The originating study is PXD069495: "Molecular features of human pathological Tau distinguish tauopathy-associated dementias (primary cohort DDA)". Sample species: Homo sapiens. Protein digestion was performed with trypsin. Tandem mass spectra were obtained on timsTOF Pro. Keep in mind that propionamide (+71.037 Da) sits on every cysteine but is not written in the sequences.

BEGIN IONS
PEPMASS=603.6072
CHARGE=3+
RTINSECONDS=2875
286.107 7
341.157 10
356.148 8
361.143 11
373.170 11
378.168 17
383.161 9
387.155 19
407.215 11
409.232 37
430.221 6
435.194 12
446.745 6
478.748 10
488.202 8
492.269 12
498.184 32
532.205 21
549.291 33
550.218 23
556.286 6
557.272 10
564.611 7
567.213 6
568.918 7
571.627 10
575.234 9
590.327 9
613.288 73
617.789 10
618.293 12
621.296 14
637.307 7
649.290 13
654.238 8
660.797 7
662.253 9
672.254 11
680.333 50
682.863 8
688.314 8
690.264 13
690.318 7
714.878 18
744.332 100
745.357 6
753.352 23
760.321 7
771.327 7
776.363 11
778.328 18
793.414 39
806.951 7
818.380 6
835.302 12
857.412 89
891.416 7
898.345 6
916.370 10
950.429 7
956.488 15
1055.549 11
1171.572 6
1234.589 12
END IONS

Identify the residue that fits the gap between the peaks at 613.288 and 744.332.
The distance between the peaks is 131.044, which fits the residue mass of methionine (M), 131.040.

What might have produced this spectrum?
- SSEN(deam)GVDYVIMGM(ox)PHR (prob. 0.95)

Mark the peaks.
- 409.232: y3
- 613.288: y5
- 744.332: y6
- 857.412: y7
- 956.488: y8
- 478.748: y8²⁺
- 1234.589: y10
- 617.789: y10²⁺
- 753.352: y13²⁺
- 575.234: b6
- 690.264: b7
- 492.269: y4-CH4SO
- 549.291: y5-CH4SO
- 680.333: y6-CH4SO
- 793.414: y7-CH4SO
- 446.745: y8-CH4SO²⁺
- 1055.549: y9-CH4SO
- 286.107: b3-H2O
- 672.254: b7-H2O
- 378.168: int VDY
- 387.155: int N(deam)GVD
- 618.293: y10²⁺+i

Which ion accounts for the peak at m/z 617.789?
At m/z 617.789 the ion is y10²⁺, which denotes the last 10 residues (DYVIMGMPHR), charge 2+.

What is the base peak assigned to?
m/z 744.332 = y6; the last 6 residues (MGMPHR), charge 1+.

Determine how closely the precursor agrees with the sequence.
Error +7.1 ppm vs. calculated m/z 603.6029.

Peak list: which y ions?
y3, y5, y6, y7, y8, y10 and y13.